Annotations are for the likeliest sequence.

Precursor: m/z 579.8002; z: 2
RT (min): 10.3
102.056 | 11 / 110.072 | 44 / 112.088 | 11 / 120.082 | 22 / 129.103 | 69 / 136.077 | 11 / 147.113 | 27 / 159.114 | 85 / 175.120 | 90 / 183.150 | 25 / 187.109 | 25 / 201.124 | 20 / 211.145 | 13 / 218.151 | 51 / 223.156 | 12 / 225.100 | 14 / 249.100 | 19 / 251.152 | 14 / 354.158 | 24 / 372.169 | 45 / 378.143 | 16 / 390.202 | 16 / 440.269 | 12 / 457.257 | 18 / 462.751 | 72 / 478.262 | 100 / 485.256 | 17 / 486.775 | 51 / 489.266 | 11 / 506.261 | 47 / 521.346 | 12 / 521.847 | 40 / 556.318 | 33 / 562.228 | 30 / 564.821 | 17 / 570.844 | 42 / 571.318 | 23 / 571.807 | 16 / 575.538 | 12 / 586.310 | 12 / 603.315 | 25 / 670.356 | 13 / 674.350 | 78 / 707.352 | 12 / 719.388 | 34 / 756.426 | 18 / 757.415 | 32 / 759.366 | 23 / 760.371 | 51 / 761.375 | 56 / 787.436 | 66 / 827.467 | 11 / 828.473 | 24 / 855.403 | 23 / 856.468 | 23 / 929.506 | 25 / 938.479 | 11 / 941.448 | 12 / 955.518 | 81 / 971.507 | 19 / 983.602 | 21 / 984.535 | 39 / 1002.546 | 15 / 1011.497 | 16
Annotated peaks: 110.072 (imm H) | 120.082 (imm F) | 129.103 (y(1)-H2O) | 147.113 (y(1)) | 201.124 (y(2)-NH3) | 218.151 (y(2)) | 354.158 (b(3)-H2O) | 372.169 (b(3)) | 390.202 (y(4)) | 457.257 (a(4)) | 462.751 (y(9)++) | 485.256 (b(4)) | 489.266 (y(5)) | 506.261 (y(10)++) | 603.315 (y(6)) | 674.350 (y(7)) | 787.436 (y(8)) | 941.448 (b(9))
Proposed peptides: {"FSHLANVGDAK": "99%"}
Modifications: none
Elemental formula: C51H79N15O16
Theoretical neutral mass: 1157.5829 Da
Precursor error: +2.5 ppm
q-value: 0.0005
Neutral mass: 1157.586 Da
Peptide ends: one end was not made by the enzyme
Stretches of unproven order: G8-D9

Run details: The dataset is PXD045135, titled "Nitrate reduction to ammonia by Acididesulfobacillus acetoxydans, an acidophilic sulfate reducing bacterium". The origin of the sample is Acididesulfobacillus acetoxydans. Experimental condition: strain: DSM 29876; material: cells; medium: anoxic basal medium with glycerol and yeast extract; time: mid-exponential phase; treatment: sulfate as electron acceptor (20 mM sulfate). The protease here was trypsin. Precursors were fragmented using HCD; instrument: Orbitrap Exploris 480.